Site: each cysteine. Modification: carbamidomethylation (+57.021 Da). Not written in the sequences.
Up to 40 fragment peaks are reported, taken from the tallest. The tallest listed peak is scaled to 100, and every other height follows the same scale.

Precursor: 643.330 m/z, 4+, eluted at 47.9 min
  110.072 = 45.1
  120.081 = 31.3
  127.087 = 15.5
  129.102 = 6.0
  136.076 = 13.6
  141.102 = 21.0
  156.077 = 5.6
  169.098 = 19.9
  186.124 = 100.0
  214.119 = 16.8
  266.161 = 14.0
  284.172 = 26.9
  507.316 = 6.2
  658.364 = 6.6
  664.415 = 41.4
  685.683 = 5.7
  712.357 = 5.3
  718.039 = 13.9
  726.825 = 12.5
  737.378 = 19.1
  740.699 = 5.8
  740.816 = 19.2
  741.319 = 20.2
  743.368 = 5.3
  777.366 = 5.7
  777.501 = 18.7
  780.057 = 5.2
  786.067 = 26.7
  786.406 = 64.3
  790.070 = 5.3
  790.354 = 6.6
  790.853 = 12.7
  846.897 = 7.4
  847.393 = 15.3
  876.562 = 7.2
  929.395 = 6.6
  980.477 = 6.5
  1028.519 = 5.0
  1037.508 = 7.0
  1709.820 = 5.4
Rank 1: NVFGPHDNFNIEDGHVLPGLIHK selected as M+1 (0.75); else NVFGPHDNFN(deam)IEDGHVLPGLIHK (0.05); else NVFGPHDN(deam)FNIEDGHVLPGLIHK (0.05)
Organism: Homo sapiens
Peak identities (first sequence): 284.172 y2, 664.415 y6, 777.501 y7, 876.562 y8, 507.316 y9 2+, 685.683 y18 3+, 718.039 y19 3+, 786.067 y21 3+, 214.119 b2, 129.102 y1-H2O, 266.161 y2-H2O, 741.319 b13-H2O 2+, 186.124 a2, 110.072 Imm-H, 120.081 Imm-F, 786.406 y21 3+ iso1

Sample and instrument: Material from Homo sapiens was analysed. Tandem mass spectra were obtained by HCD.